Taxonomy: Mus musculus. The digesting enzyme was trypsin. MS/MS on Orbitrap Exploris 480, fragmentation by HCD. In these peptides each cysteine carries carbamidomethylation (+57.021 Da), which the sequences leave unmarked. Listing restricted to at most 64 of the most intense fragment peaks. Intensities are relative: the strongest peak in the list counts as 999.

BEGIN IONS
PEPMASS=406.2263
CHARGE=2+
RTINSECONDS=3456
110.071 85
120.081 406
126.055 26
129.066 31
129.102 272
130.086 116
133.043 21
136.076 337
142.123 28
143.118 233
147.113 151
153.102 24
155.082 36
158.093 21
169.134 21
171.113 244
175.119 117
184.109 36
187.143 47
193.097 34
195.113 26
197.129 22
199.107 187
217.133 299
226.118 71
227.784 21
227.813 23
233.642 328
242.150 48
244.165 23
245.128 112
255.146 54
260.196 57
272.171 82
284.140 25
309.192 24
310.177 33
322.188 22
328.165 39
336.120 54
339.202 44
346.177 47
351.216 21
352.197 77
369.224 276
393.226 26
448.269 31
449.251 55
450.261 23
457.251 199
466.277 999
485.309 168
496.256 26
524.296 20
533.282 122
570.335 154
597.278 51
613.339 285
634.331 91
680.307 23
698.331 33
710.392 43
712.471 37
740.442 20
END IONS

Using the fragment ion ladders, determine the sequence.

The neutral mass calculated from the precursor m/z 406.2263 and charge 2+ is 810.438 Da.

For the y series, read from the C-terminus and start from water plus a proton (19.018):
y1 175.119: +156.101 = R
y2 272.171: +97.052 = P
y3 369.224: +97.053 = P
y4 466.277: +97.053 = P
y5 613.339: +147.062 = F
y6 710.392: +97.053 = P
How far from the last y ion to MH+? 101.05 = T

Reading the b ions from the N-terminus, with a proton (1.007) as the start:
b2 199.107: +198.100 = a gap, perhaps P + T
b3 346.177: +147.070 = F

The assignment is TPFPPPR, and calculation gives its mass as 810.439 Da.

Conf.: very high
Identified fragments: 466.28 = y4, 120.08 = F immonium, 233.64 = y4++, 217.13 = PF-CO internal, 613.34 = y5, 369.22 = y3, 171.11 = a2, 199.11 = b2, 175.12 = y1, 245.13 = PF internal, 272.17 = y2, 352.20 = y3-NH3, 449.25 = y4-NH3, 255.15 = y2-NH3, 346.18 = b3, 710.39 = y6, 328.17 = b3-H2O, 448.27 = y4-H2O, 195.11 = PP internal, 158.09 = y1-NH3, 351.22 = y3-H2O